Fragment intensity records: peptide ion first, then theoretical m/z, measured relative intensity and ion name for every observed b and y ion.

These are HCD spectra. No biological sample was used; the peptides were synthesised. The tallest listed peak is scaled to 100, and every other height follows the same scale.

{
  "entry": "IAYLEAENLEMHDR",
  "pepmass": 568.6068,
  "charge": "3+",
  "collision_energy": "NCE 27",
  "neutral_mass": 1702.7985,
  "msms": [[175.119,9,"y1"],[185.128,46,"b2"],[279.626,2,"y4(2+)"],[290.146,7,"y2"],[348.192,24,"b3"],[400.690,2,"y6(2+)"],[427.205,12,"y3"],[457.711,6,"y7(2+)"],[461.276,2,"b4"],[522.232,8,"y8(2+)"],[557.751,29,"y9(2+)"],[558.245,37,"y4"],[590.318,1,"b5"],[622.272,77,"y10(2+)"],[678.814,63,"y11(2+)"],[687.288,26,"y5"],[760.346,100,"y12(2+)"],[795.865,52,"y13(2+)"],[800.372,10,"y6"],[904.441,2,"b8"],[914.415,20,"y7"],[1043.458,14,"y8"],[1114.495,16,"y9"],[1243.537,14,"y10"],[1356.621,3,"y11"]]
}

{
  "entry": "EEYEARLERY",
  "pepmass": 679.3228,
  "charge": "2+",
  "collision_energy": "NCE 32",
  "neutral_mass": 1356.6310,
  "msms": [[182.081,9,"y1"],[259.092,40,"b2"],[338.182,34,"y2"],[404.227,71,"y6(2+)"],[422.156,9,"b3"],[467.225,8,"y3"],[468.749,31,"y7(2+)"],[550.280,81,"y8(2+)"],[551.198,4,"b4"],[580.309,25,"y4"],[588.786,100,"b9(2+)"],[614.801,52,"y9(2+)"],[778.337,10,"b6"],[891.421,6,"b7"],[1020.463,37,"b8"]]
}

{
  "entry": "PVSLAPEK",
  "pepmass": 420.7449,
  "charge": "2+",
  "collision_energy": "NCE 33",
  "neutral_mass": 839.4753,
  "msms": [[147.113,21,"y1"],[197.128,26,"b2"],[276.155,7,"y2"],[284.160,9,"b3"],[373.208,100,"y3"],[397.245,5,"b4"],[444.245,26,"y4"],[468.282,7,"b5"],[557.329,4,"y5"],[565.334,1,"b6"],[644.361,66,"y6"],[743.430,24,"y7"]]
}

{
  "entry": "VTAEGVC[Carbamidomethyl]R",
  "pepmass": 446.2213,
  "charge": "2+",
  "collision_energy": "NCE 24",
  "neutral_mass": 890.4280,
  "msms": [[175.119,3,"y1"],[201.123,34,"b2"],[272.160,2,"b3"],[310.645,1,"y5(2+)"],[335.150,5,"y2"],[346.163,6,"y6(2+)"],[396.687,10,"y7(2+)"],[401.203,4,"b4"],[434.218,4,"y3"],[491.239,41,"y4"],[620.282,34,"y5"],[691.319,100,"y6"],[792.367,30,"y7"]]
}

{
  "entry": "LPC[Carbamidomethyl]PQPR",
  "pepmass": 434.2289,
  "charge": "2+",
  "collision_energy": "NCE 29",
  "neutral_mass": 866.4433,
  "msms": [[175.119,1,"y1"],[211.144,6,"b2"],[249.145,3,"y4(2+)"],[272.172,6,"y2"],[329.160,9,"y5(2+)"],[371.175,6,"b3"],[377.687,73,"y6(2+)"],[400.230,2,"y3"],[497.283,100,"y4"],[596.286,1,"b5"],[657.314,40,"y5"],[754.366,20,"y6"]]
}

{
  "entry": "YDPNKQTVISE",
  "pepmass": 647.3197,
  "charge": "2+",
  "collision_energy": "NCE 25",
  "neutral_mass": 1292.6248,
  "msms": [[148.060,12,"y1"],[235.092,74,"y2"],[279.098,18,"b2"],[348.177,15,"y3"],[424.201,4,"b7(2+)"],[447.245,1,"y4"],[473.735,8,"b8(2+)"],[490.193,1,"b4"],[508.275,100,"y9(2+)"],[530.277,5,"b9(2+)"],[548.293,1,"y5"],[565.788,3,"y10(2+)"],[573.793,4,"b10(2+)"],[618.288,1,"b5"],[676.351,1,"y6"],[746.347,2,"b6"],[804.446,2,"y7"],[847.394,6,"b7"],[918.489,2,"y8"],[946.463,26,"b8"],[1015.542,17,"y9"],[1059.547,23,"b9"],[1130.569,1,"y10"],[1146.579,2,"b10"]]
}

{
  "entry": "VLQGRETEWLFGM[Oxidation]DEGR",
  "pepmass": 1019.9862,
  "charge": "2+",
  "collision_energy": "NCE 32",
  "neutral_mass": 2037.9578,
  "msms": [[175.119,17,"y1"],[232.140,40,"y2"],[361.183,100,"y3"],[476.210,5,"y4"],[554.341,4,"b5"],[680.267,12,"y6"],[683.383,5,"b6"],[913.474,28,"b8"],[940.419,4,"y8"],[1099.553,5,"b9"],[1126.499,12,"y9"],[1212.637,11,"b10"],[1359.706,12,"b11"],[1678.789,4,"b14"]]
}

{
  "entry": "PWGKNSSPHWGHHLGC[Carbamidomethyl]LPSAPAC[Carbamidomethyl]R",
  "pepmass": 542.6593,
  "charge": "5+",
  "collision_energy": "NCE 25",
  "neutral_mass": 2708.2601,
  "msms": [[175.119,2,"y1"],[252.123,75,"y4(2+)"],[284.139,4,"b2"],[287.642,5,"y5(2+)"],[335.150,5,"y2"],[379.185,1,"b7(2+)"],[379.684,7,"y7(2+)"],[406.187,15,"y3"],[469.256,2,"b4"],[496.241,5,"b9(2+)"],[503.239,100,"y4"],[503.569,2,"b13(3+)"],[541.264,21,"b14(3+)"],[560.271,3,"b15(3+)"],[574.277,11,"y5"],[589.281,4,"b10(2+)"],[613.615,38,"b16(3+)"],[619.291,2,"y16(3+)"],[651.309,52,"b17(3+)"],[651.642,58,"y17(3+)"],[661.309,12,"y6"],[683.660,2,"b18(3+)"],[686.321,4,"b12(2+)"],[712.671,18,"b19(3+)"],[736.350,6,"b20(3+)"],[758.361,8,"y7"],[919.918,4,"b16(2+)"],[976.460,7,"b17(2+)"],[976.960,8,"y17(2+)"]]
}

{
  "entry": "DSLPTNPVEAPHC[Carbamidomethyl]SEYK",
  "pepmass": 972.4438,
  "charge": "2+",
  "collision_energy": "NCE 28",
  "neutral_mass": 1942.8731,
  "msms": [[147.113,2,"y1"],[203.066,3,"b2"],[310.176,7,"y2"],[316.150,3,"b3"],[413.203,2,"b4"],[439.219,1,"y3"],[514.251,2,"b5"],[526.251,4,"y4"],[610.274,8,"y10(2+)"],[628.294,5,"b6"],[658.801,7,"y11(2+)"],[686.281,6,"y5"],[715.822,10,"y12(2+)"],[725.346,1,"b7"],[766.346,2,"y13(2+)"],[814.872,100,"y14(2+)"],[823.340,4,"y6"],[871.414,11,"y15(2+)"],[914.930,4,"y16(2+)"],[920.393,40,"y7"],[953.457,2,"b9"],[991.430,24,"y8"],[1024.495,3,"b10"],[1120.473,15,"y9"],[1219.541,4,"y10"],[1258.606,1,"b12"],[1316.594,61,"y11"],[1418.637,1,"b13"],[1430.637,6,"y12"],[1531.685,3,"y13"],[1628.737,6,"y14"],[1634.712,1,"b15"]]
}

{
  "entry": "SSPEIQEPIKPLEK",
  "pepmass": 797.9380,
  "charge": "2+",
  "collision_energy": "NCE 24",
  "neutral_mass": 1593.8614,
  "msms": [[147.113,5,"y1"],[175.071,2,"b2"],[276.155,3,"y2"],[401.167,9,"b4"],[486.292,19,"y4"],[514.251,8,"b5"],[597.858,8,"y10(2+)"],[614.387,3,"y5"],[642.309,3,"b6"],[710.906,100,"y12(2+)"],[754.422,3,"y13(2+)"],[771.352,5,"b7"],[824.524,23,"y7"],[953.567,11,"y8"],[1081.625,15,"y9"],[1109.584,4,"b10"],[1194.709,5,"y10"],[1323.752,2,"y11"],[1420.805,2,"y12"],[1448.763,4,"b13"]]
}

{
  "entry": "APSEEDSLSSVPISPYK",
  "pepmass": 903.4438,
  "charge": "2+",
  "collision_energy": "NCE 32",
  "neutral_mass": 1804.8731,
  "msms": [[147.113,6,"y1"],[169.097,13,"b2"],[256.129,8,"b3"],[310.176,9,"y2"],[385.172,9,"b4"],[407.229,52,"y3"],[494.261,36,"y4"],[514.214,9,"b5"],[607.345,2,"y5"],[629.241,9,"b6"],[704.398,100,"y6"],[716.273,4,"b7"],[803.466,8,"y7"],[829.357,5,"b8"],[867.925,9,"y16(2+)"],[890.498,13,"y8"],[916.389,3,"b9"],[977.530,33,"y9"],[1003.421,2,"b10"],[1090.614,10,"y10"],[1102.490,3,"b11"],[1177.646,14,"y11"],[1292.673,14,"y12"],[1312.627,1,"b13"],[1399.659,1,"b14"],[1421.716,10,"y13"],[1550.758,4,"y14"],[1637.791,10,"y15"]]
}

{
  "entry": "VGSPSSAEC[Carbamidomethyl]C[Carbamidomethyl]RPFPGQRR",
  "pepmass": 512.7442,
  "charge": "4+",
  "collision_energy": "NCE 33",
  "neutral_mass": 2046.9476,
  "msms": [[157.097,48,"b2"],[175.119,36,"y1"],[244.129,10,"b3"],[307.180,4,"y5(2+)"],[429.241,8,"y7(2+)"],[445.217,9,"y10(3+)"],[511.910,22,"y12(3+)"],[540.921,54,"y13(3+)"],[569.932,87,"y14(3+)"],[587.307,6,"y9(2+)"],[602.283,100,"y15(3+)"],[625.286,6,"b17(3+)"],[631.293,18,"y16(3+)"],[718.308,35,"b13(2+)"],[731.843,8,"y11(2+)"],[766.835,4,"b14(2+)"],[767.362,10,"y12(2+)"],[810.878,19,"y13(2+)"],[854.394,25,"y14(2+)"],[902.920,5,"y15(2+)"]]
}

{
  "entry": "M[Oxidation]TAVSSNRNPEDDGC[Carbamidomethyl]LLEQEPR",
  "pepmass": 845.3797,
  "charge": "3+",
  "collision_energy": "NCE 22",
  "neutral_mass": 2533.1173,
  "msms": [[249.090,47,"b2"],[272.172,22,"y2"],[320.127,22,"b3"],[386.203,2,"y6(2+)"],[401.214,9,"y3"],[419.196,19,"b4"],[442.745,2,"y7(2+)"],[489.227,6,"b9(2+)"],[506.228,3,"b5"],[522.761,2,"y8(2+)"],[529.273,16,"y4"],[593.260,3,"b6"],[602.275,5,"b11(2+)"],[658.315,36,"y5"],[659.788,7,"b12(2+)"],[717.302,6,"b13(2+)"],[745.812,7,"b14(2+)"],[771.400,38,"y6"],[779.346,17,"y13(2+)"],[825.828,12,"b15(2+)"],[836.368,11,"y14(2+)"],[863.404,4,"b8"],[882.370,11,"b16(2+)"],[884.484,20,"y7"],[914.418,5,"y15(2+)"],[938.912,8,"b17(2+)"],[971.440,6,"y16(2+)"],[977.447,12,"b9"],[1003.433,3,"b18(2+)"],[1014.956,24,"y17(2+)"],[1044.514,7,"y8"],[1058.472,100,"y18(2+)"],[1067.462,5,"b19(2+)"],[1101.536,15,"y9"],[1108.006,70,"y19(2+)"],[1131.984,10,"b20(2+)"],[1143.524,50,"y20(2+)"],[1194.048,9,"y21(2+)"],[1203.542,4,"b11"],[1216.563,9,"y10"],[1318.569,3,"b12"],[1331.590,11,"y11"],[1490.618,3,"b14"],[1557.685,2,"y13"]]
}

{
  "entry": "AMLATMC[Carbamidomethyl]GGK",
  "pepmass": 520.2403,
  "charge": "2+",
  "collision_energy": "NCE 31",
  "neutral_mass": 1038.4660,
  "msms": [[147.113,3,"y1"],[203.085,65,"b2"],[204.134,4,"y2"],[261.156,13,"y3"],[316.169,20,"b3"],[327.141,2,"y6(2+)"],[387.206,3,"b4"],[419.202,4,"y8(2+)"],[421.186,28,"y4"],[484.722,1,"y9(2+)"],[488.254,1,"b5"],[552.227,27,"y5"],[653.275,67,"y6"],[724.312,100,"y7"],[837.396,89,"y8"],[968.436,3,"y9"]]
}